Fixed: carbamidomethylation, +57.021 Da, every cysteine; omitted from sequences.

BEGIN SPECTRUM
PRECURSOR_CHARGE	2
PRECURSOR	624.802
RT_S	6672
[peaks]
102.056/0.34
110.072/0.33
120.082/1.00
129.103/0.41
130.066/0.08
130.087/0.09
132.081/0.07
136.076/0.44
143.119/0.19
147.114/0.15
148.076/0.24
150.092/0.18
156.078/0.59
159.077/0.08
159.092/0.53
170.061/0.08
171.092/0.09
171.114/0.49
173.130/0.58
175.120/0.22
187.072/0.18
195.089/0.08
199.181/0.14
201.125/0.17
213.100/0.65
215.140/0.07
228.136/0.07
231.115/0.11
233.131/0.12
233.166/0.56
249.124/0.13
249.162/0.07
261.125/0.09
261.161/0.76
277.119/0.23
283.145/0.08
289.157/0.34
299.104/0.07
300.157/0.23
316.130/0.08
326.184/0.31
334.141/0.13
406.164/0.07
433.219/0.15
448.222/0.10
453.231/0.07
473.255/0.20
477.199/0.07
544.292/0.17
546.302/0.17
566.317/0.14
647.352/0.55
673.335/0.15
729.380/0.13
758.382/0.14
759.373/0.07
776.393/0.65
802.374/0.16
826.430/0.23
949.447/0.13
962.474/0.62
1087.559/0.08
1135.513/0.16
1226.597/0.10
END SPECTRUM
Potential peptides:
  IGEFEEAFLGH (confidence 99%)
Modified residues: none
Molecular formula: C58H81N13O18
Source protein: ATP synthase subunit alpha (ATP1, A0A1D8PDC4)
Residues: 499-509
Observed mass: 1247.589 Da
Residues whose order the peaks leave open: none
Explained peaks: {"120.082": "immonium F", "213.100": "y2+", "156.078": "y1+", "171.114": "b2+", "102.056": "immonium E", "110.072": "immonium H", "326.184": "y3+", "300.157": "b3+", "473.255": "y4+", "143.119": "a2+", "544.292": "y5+", "802.374": "y7+", "1135.513": "y10+", "673.335": "y6+", "334.141": "int GEF", "949.447": "y8+", "316.130": "int GEF-H2O", "195.089": "y2-H2O+", "406.164": "int EFE", "477.199": "int FEEA"}

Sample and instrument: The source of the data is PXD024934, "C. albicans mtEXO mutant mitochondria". The biological material was derived from Candida albicans. Sample conditions: material: isolated mitochondria; extract: FASP trypsin digest. Digest: trypsin. The instrument was LTQ Orbitrap Elite, and the fragmentation method was HCD.